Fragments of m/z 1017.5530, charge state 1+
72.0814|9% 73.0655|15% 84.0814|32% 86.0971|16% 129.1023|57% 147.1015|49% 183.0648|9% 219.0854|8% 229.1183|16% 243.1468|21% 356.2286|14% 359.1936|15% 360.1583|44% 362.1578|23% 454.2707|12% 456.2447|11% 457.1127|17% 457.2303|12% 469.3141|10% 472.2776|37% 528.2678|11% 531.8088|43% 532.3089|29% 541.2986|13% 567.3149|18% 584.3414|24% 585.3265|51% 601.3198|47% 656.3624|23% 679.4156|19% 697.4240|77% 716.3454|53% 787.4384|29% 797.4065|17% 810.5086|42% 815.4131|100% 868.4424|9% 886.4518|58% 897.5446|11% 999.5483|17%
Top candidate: TEKLEDVAL [90%]
Precursor mass error: +6.6 ppm | Intensity explained: 38% | Bonds covered: 6 of 8 | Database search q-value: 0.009 | Taxon: Homo sapiens
Ion assignments:
mz,ion
72.0814,imm V
84.0814,imm K-NH3
86.0971,imm L/I
359.1936,b3
454.2707,b4-H2O
457.2303,internal LEDV
472.2776,b4
528.2678,y5-H2O
601.3198,b5
716.3454,b6
797.4065,b7-H2O
815.4131,b7
868.4424,b8-H2O
886.4518,b8

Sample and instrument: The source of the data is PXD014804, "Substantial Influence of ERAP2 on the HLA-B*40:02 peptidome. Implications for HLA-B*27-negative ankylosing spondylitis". The origin of the sample is Homo sapiens. Recorded for this sample: strain: HMy2.C1R transfected with HLA-B*40:02; material: B lymphoblastoid cells; extract: HLA class I-bound peptides (W6/32 immunoaffinity, acid elution). The peptides were analyzed without enzymatic digestion. Setup: Q Exactive, HCD.